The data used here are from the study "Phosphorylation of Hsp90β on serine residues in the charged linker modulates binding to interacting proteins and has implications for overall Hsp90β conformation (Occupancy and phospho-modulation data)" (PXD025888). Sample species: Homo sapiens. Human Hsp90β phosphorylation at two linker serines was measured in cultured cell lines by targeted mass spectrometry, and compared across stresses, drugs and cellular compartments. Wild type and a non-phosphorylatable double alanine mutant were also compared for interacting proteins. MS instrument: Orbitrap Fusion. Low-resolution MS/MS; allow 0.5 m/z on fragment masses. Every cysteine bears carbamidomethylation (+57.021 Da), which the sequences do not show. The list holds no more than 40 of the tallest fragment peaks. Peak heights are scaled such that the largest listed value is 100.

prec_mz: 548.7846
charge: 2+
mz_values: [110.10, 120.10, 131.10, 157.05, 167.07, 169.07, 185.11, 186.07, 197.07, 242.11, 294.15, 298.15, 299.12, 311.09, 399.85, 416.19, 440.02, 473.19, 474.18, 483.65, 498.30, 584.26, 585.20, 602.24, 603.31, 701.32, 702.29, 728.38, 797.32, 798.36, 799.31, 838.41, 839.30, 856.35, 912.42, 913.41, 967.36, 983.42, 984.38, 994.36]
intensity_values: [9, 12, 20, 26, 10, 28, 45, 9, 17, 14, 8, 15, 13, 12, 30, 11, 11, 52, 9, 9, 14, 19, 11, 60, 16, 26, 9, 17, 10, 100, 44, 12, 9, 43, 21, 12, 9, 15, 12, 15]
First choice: IANPVEGSSGR(+10.01)
Estimated probability: 99%
Could also be: none
Calculated monoisotopic mass: 1095.5548 Da
Precursor error: -0.1 ppm
Backbone bonds with an ion: 7 of 10
Protein: Poly(rC)-binding protein 1 (PCBP1, Q15365)
Measured neutral mass: 1095.555 Da
Order not shown by the fragments: A2-N3, G10-R11
Ions assigned: 157.05 -> a_2, 167.07 -> b_2-H2O or y_1-H2O, 185.11 -> y_1 or b_2, 242.11 -> y_2, 299.12 -> b_3, 311.09 -> y_3-H2O, 399.85 -> y_8++, 416.19 -> y_4, 473.19 -> y_5, 474.18 -> y_5 M+1, 584.26 -> y_6-H2O, 602.24 -> y_6, 603.31 -> y_6 M+1, 701.32 -> y_7, 702.29 -> y_7 M+1, 798.36 -> y_8, 799.31 -> y_8 M+1, 838.41 -> b_9-NH3, 912.42 -> y_9 or b_10, 983.42 -> y_10, 984.38 -> y_10 M+1